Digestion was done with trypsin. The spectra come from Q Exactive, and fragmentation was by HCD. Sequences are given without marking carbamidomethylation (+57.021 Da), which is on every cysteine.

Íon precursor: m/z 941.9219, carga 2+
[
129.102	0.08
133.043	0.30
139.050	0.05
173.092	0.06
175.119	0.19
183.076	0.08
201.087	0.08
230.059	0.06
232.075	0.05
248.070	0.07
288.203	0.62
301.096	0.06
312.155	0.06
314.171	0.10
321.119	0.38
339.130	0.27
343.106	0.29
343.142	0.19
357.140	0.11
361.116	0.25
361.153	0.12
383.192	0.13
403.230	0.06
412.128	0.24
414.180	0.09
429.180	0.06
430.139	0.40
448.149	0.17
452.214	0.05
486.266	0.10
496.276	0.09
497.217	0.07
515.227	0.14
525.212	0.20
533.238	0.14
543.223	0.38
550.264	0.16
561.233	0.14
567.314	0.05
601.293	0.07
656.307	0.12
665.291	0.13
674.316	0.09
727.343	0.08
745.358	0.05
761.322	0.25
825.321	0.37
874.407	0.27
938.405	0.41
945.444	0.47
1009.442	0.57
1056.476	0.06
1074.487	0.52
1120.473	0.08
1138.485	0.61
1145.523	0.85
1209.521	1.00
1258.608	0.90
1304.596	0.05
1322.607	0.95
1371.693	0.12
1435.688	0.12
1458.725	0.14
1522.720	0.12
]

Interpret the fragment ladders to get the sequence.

At charge 2+, a precursor m/z of 941.9219 gives a neutral mass of 1881.829 Da.

Start at 19.018 (water plus a proton) and follow the y series from the C-terminus:
y1 175.119: +156.101 = R
y2 288.203: +113.084 = L/I
y3 403.230: +115.027 = D
y4 550.264: +147.034 = M(+15.99)
y5 665.291: +115.027 = D
y6 825.321: +160.030 = C(+57.02)
y7 938.405: +113.084 = L/I
y8 1009.442: +71.037 = A
y9 1138.485: +129.043 = E
y10 1209.521: +71.036 = A
y11 1322.607: +113.086 = L/I
y12 1435.688: +113.081 = L/I
y13 1522.720: +87.032 = S
Interval from the last y ion to the full peptide (MH+): 360.12 = an unresolved gap

b ions, from the N-terminus, starting at a proton (1.007):
b2 201.087: +200.080 = maybe A + E; order not shown
b3 361.116: +160.029 = C(+57.02)
b4 448.149: +87.033 = S
b5 561.233: +113.084 = L/I
b6 674.316: +113.083 = L/I
b7 745.358: +71.042 = A

Result: [gap 200.080]CSLLAEALCDM[Oxidation]DLR, incomplete where a mass is shown. Leu and Ile weigh the same, so both are written L.

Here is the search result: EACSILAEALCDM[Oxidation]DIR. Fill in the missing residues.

EA weighs 200.080, for the gap of 200.080.
Peptide mass: 1881.827 Da (calculated).

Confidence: 99%
Assigned peaks:
133.043  imm C(cam)
173.092  a2
175.119  y1
183.076  b2-H2O
201.087  b2
230.059  int. CS-H2O
232.075  int. AC
248.070  int. CS
288.203  y2
314.171  int. LAE
343.106  b3-H2O
343.142  int. CSI-H2O
361.116  b3
361.153  int. CSI
403.230  y3
430.139  b4-H2O
448.149  b4
486.266  y4-CH4SO
533.238  y4-NH3
543.223  b5-H2O
550.264  y4
561.233  b5
601.293  y5-CH4SO
656.307  b6-H2O
665.291  y5
674.316  b6
727.343  b7-H2O
745.358  b7
761.322  y6-CH4SO
825.321  y6
874.407  y7-CH4SO
938.405  y7
945.444  y8-CH4SO
1009.442  y8
1074.487  y9-CH4SO
1120.473  y9-H2O
1138.485  y9
1145.523  y10-CH4SO
1209.521  y10
1258.608  y11-CH4SO
1304.596  y11-H2O
1322.607  y11
1371.693  y12-CH4SO
1435.688  y12
1458.725  y13-CH4SO
1522.720  y13